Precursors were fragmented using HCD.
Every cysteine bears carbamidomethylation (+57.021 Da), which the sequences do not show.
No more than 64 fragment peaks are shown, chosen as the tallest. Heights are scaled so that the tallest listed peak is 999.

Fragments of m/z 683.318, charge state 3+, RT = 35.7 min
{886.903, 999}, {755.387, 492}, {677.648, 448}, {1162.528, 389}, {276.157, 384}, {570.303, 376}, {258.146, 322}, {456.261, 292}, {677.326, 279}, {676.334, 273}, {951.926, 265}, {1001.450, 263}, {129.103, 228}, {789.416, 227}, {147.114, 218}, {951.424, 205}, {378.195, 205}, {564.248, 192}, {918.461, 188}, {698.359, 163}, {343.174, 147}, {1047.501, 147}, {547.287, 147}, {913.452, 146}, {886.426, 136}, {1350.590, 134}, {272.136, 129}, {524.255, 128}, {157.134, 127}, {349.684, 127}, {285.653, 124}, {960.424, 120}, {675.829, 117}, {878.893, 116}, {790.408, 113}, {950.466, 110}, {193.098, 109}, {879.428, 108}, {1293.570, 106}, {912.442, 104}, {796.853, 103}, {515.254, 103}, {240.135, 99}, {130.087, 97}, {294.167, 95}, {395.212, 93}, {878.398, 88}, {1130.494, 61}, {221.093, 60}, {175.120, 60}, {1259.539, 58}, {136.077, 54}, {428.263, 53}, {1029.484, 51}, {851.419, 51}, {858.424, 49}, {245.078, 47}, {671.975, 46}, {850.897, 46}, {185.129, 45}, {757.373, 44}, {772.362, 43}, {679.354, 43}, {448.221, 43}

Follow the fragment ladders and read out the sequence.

The precursor at m/z 683.318, charge 3+, has a neutral mass of 2046.932 Da.

y series, read from the C-terminus, beginning at water plus a proton (19.018):
y1 147.114: +128.096 = K
y2 276.157: +129.043 = E
y4 547.287: +271.130 = a gap (could be D + R, in either order)
y5 676.334: +129.047 = E
y6 789.416: +113.082 = L/I
y7 918.461: +129.045 = E
y8 1047.501: +129.040 = E
y9 1162.528: +115.027 = D
y10 1293.570: +131.042 = M
y11 1350.590: +57.020 = G
Interval from the last y ion to the full peptide (MH+): 697.35 = an unresolved gap

Series: b; read from: N-terminus; start: a proton (1.007):
b2 272.136: +271.129 = a gap (could be D + R, in either order)
b3 343.174: +71.038 = A
b4 456.261: +113.087 = L/I
b5 570.303: +114.042 = N
b6 698.359: +128.056 = Q
b7 755.387: +57.028 = G
b8 886.426: +131.039 = M
b9 1001.450: +115.024 = D
b10 1130.494: +129.044 = E
b11 1259.539: +129.045 = E

So far the sequence reads [271.129 Da]ALNQGMDEELE[271.130 Da]EK, with masses in place of the unread parts. Each L may be isoleucine.

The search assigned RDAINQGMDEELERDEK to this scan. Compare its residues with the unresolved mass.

271.129 = RD (calculated 271.128)
271.130 = RD (calculated 271.128)
The whole peptide comes to 2046.928 Da, against 2046.932 measured.

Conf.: highly likely
Annotated peaks: {"886.903": "b15(2+)", "755.387": "b7", "677.648": "precursor-17(3+)", "1162.528": "y9", "276.157": "y2", "570.303": "b5", "258.146": "y2-18", "456.261": "b4", "676.334": "y5", "951.926": "b16(2+) iso1", "1001.450": "b9", "129.103": "y1-18", "789.416": "y6", "147.114": "y1", "951.424": "b16(2+)", "378.195": "b7(2+)", "918.461": "y7", "698.359": "b6", "343.174": "b3", "1047.501": "y8", "547.287": "y4", "886.426": "b8", "1350.590": "y11", "272.136": "b2", "524.255": "y8(2+)", "157.134": "int. AI-28", "349.684": "b6(2+)", "285.653": "b5(2+)", "1293.570": "y10", "796.853": "y13(2+)", "515.254": "y8-18(2+)", "130.087": "y1-17", "395.212": "y6(2+)", "1130.494": "b10", "1259.539": "b11", "428.263": "a4", "1029.484": "y8-18", "245.078": "int. DE", "185.129": "int. AI"}